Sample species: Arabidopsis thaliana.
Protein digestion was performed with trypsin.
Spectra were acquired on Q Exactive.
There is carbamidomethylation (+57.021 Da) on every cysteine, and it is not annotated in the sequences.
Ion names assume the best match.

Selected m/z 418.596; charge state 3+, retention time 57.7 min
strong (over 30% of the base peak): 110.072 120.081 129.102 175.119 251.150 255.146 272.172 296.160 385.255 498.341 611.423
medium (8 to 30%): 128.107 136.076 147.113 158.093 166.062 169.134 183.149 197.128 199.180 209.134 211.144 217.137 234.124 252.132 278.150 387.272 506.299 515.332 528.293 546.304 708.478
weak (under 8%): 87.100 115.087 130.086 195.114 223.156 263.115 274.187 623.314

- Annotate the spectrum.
  y1 +R: 175.119
y2 +P: 272.172
y3 +L: 385.255
y4 +L: 498.341
y5 +L: 611.423
y6 +P: 708.478
b2 +LH: 251.150
b5 +PPT: 546.304
y1-NH3: 158.093
y2-NH3: 255.146
b5-H2O: 528.293
a2: 223.156
internal PL-CO: 183.149
internal PP: 195.114
internal PL: 211.144
internal PPT-H2O: 278.150
internal PPT: 296.160
internal PPTPL: 506.299
immonium H: 110.072

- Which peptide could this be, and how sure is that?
  LHPPTPLLLPR
Confidence in the match: 99%

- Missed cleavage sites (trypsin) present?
  Missed sites: 0.

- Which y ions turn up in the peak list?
  y1, y2, y3, y4, y5 and y6.

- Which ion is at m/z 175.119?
  Ion y1 is the peak at m/z 175.119: the last residue (R), charge 1+.